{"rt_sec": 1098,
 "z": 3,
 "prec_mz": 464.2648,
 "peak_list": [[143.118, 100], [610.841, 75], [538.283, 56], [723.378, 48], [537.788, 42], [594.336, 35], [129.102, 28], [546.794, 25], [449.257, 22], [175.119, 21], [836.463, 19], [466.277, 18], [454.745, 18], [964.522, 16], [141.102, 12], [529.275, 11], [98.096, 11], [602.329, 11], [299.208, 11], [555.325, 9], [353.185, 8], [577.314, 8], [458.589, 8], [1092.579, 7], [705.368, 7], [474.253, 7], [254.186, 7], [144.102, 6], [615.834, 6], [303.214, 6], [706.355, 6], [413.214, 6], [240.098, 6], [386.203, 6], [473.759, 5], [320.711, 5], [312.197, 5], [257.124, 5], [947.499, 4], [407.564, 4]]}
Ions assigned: 175.119 [y1]; 303.214 [y2]; 466.277 [y3]; 594.336 [y4]; 723.378 [y5]; 836.463 [y6]; 964.522 [y7]; 1092.579 [y8]; 546.794 [y8^2]; 610.841 [y9^2]; 407.564 [y9^3]; 299.208 [b2]; 555.325 [b4]; 577.314 [y4-NH3]; 705.368 [y5-H2O]; 706.355 [y5-NH3]; 353.185 [y5-H2O^2]; 947.499 [y7-NH3]; 473.759 [y7-H2O^2]; 474.253 [y7-NH3^2]; 537.788 [y8-H2O^2]; 538.283 [y8-NH3^2]; 602.329 [y9-NH3^2]; 141.102 [b2-H2O^2]; 454.745 [b7-NH3^2]; 143.118 [a1]; 458.589 [p-NH3^3]; 257.124 [int(QQ)]
Peptide: [Carbamidomethyl]-IKQQIEQYKR (fairly confident)
Mods: carbamidomethylation on the N-terminus
Precursor error: -0.2 ppm
Intensity explained: 83%
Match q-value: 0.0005
Source protein: Chromosome condensation protein dpy-27 (dpy-27, P48996)
Protein positions: 892-901
Taxon: Caenorhabditis elegans
Order not shown by the fragments: none

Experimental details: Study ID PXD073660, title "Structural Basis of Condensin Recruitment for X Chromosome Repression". In terms of species, the sample is from Caenorhabditis elegans. Conditions of this sample: treatment: BS3 cross-linking; dose: 0.5 mM BS3; extract: in-gel trypsin digest of cross-linked bands. Protein digestion was performed with trypsin. Instrument | Orbitrap Ascend.